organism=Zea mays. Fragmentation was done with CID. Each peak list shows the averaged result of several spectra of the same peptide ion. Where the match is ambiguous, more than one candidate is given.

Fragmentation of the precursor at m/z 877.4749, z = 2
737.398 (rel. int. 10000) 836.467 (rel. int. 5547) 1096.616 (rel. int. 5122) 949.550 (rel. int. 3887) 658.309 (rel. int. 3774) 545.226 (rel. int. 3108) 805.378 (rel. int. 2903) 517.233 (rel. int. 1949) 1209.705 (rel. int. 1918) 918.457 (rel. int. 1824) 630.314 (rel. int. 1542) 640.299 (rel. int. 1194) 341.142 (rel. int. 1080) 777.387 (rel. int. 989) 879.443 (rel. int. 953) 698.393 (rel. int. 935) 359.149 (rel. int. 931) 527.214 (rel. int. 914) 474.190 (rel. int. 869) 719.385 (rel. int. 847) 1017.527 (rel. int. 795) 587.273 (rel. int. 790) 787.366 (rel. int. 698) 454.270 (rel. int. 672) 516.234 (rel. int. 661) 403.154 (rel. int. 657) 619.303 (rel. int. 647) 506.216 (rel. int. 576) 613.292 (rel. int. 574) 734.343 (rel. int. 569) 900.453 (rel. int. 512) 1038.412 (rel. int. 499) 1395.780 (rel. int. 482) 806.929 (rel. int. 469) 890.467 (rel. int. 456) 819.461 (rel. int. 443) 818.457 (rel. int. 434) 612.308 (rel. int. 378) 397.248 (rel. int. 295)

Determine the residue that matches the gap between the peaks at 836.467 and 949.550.
Observed difference: 113.083. Matching residue: leucine or isoleucine (L/I). Residue mass: 113.084.

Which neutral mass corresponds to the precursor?
(m/z − 1.00728) × 2 = 1752.935 Da.

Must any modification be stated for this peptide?
Nope.

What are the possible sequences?
AASEWLFIVPWGLHK (0.99)

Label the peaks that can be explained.
397.248 is y3, 454.270 is y4, 737.398 is y6, 836.467 is y7, 949.550 is y8, 1096.616 is y9, 1209.705 is y10, 1395.780 is y11, 698.393 is y11²⁺, 359.149 is b4, 545.226 is b5, 658.309 is b6, 805.378 is b7, 918.457 is b8, 1017.527 is b9, 341.142 is b4-H2O, 527.214 is b5-H2O, 640.299 is b6-H2O, 787.366 is b7-H2O, 900.453 is b8-H2O, 517.233 is a5, 630.314 is a6, 777.387 is a7, 890.467 is a8, 403.154 is internal SEW, 474.190 is internal ASEW, 516.234 is internal SEWL

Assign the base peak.
Peak at m/z 737.398, assigned y6: the last 6 residues (PWGLHK), charge 1+.

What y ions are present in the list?
y3, y4, y6, y7, y8, y9, y10 and y11.

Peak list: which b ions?
b4, b5, b6, b7, b8 and b9.